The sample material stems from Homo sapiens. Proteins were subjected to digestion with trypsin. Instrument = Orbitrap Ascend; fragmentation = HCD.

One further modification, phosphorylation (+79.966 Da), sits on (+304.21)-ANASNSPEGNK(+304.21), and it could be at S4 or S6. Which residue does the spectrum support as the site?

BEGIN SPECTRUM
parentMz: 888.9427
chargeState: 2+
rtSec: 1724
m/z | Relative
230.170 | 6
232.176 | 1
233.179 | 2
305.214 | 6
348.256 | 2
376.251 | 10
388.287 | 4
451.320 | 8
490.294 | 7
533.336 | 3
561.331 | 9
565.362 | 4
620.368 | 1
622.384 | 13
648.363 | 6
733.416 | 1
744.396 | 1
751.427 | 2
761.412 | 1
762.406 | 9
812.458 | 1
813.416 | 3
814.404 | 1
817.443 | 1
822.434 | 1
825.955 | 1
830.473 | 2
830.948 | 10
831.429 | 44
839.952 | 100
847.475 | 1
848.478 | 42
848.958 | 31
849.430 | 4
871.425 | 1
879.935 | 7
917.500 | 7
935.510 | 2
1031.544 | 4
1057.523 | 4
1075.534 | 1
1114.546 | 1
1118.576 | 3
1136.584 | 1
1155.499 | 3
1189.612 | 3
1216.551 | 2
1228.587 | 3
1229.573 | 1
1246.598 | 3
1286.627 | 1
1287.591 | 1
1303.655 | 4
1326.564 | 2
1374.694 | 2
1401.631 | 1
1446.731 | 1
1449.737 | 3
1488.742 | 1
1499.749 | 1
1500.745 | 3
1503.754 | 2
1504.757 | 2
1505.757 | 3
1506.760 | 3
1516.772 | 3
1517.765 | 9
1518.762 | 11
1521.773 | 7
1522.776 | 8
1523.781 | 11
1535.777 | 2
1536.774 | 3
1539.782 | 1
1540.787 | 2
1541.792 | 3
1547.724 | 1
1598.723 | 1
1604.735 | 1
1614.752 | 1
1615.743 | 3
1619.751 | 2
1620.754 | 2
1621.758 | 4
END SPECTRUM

The site turns out to be S6: (+304.21)-ANASNS(+79.97)PEGNK(+304.21). Fits S6, not S4: b4 at 648.363 and b5 at 762.406.

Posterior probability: 0.99
Fragment assignments:
m/z 839.952: precursor-98^2+
m/z 831.429: b6-98
m/z 848.478: y5
m/z 622.384: y3
m/z 376.251: b1
m/z 561.331: b3
m/z 762.406: b5
m/z 451.320: y1
m/z 490.294: b2
m/z 917.500: y6-98
m/z 879.935: precursor-18^2+
m/z 648.363: b4
m/z 305.214: whole tag
m/z 1031.544: y7-98
m/z 1303.655: y10-98
m/z 1057.523: b8-98
m/z 565.362: y2
m/z 1118.576: y8-98
m/z 1155.499: b8
m/z 1189.612: y9-98
m/z 1228.587: b10-98
m/z 533.336: a3
m/z 830.473: y5-18
m/z 348.256: a1
m/z 1326.564: b10
m/z 751.427: y4
m/z 1216.551: y8
m/z 733.416: y4-18
m/z 1401.631: y10
m/z 1287.591: y9
m/z 620.368: a4
m/z 744.396: b5-18
m/z 1114.546: b9-98